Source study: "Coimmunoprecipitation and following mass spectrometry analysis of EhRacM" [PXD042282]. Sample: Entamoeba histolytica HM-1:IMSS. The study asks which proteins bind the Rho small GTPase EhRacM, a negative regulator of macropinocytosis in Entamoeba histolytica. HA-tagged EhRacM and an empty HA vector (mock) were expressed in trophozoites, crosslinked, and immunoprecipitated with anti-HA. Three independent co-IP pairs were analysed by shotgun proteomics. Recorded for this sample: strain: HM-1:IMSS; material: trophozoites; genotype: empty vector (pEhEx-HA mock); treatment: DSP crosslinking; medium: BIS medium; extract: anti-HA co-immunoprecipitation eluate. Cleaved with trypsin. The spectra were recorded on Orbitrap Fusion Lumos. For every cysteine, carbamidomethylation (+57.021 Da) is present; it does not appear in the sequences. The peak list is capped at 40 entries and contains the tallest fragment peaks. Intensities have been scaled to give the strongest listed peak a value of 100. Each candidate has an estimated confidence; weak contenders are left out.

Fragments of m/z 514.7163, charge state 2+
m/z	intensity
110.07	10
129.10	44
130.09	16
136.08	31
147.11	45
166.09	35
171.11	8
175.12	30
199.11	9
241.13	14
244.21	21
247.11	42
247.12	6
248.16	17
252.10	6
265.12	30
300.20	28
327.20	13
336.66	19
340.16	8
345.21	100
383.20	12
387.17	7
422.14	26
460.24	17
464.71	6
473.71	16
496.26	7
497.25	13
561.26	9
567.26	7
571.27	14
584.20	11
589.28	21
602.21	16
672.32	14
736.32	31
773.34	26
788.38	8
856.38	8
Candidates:
* EYM[+15.9949]EDPTK | 99%
Modified residues: oxidation on M3
Precursor error: +1.2 ppm
Explained intensity: 54%
Organism: Entamoeba histolytica
Annotated peaks:
129.10: y1-H2O
130.09: y1-NH3
136.08: immonium Y
147.11: y1
171.11: int(PT-CO)
199.11: int(PT)
248.16: y2
265.12: a2
327.20: y3-H2O
345.21: y3
422.14: b3-H2O
460.24: y4
571.27: y5-H2O
589.28: y5
672.32: y6-CH4SO
736.32: y6